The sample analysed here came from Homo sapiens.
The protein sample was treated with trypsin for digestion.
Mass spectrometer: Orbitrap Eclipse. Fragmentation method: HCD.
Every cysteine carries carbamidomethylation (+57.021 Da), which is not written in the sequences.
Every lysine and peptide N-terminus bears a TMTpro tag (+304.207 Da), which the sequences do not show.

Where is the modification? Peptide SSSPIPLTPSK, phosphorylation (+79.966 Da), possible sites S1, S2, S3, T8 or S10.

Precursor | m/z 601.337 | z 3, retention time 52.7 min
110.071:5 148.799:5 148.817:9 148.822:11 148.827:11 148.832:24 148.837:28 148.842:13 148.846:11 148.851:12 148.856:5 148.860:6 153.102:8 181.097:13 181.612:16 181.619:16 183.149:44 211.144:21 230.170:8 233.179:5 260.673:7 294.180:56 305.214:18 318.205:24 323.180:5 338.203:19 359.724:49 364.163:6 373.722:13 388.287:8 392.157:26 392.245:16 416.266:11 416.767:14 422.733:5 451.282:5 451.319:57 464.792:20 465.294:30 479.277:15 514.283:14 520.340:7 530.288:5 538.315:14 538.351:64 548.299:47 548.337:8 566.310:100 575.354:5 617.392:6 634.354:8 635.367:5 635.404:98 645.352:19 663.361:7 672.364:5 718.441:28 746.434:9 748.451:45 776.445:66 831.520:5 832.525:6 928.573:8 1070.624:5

Putting the modification on T8 matches y3^2 at 318.205, y2 at 538.351 and y3 at 635.404; putting it on S10 does not. The ions b3 at 566.310, b4 at 663.361 and b5 at 776.445 fit T8 and not S3. The ions b2 at 479.277, b3 at 566.310 and b5 at 776.445 fit T8 and not S2. Result: site T8, SSSPIPLT(ph)PSK.

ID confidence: confident
Labelled peaks: b3 566.310, y3 635.404, b5 776.445, y2 538.351, y1 451.319, y4-98^2 359.724, b3-18 548.299, a5 748.451, int PI-28 183.149, y4-98 718.441, int PLT(ph) 392.157, y3^2 318.205, int PI 211.144, y6-98^2 464.792, b4-18 645.352, cleaved tag 305.214, b1 392.245, b2 479.277, a3 538.315, y5-98^2 416.266, y6-98 928.573, y2-18 520.340, b4 663.361, y2-18^2 260.673, y3-18 617.392, a4 635.367, y5-98 831.520, a2 451.282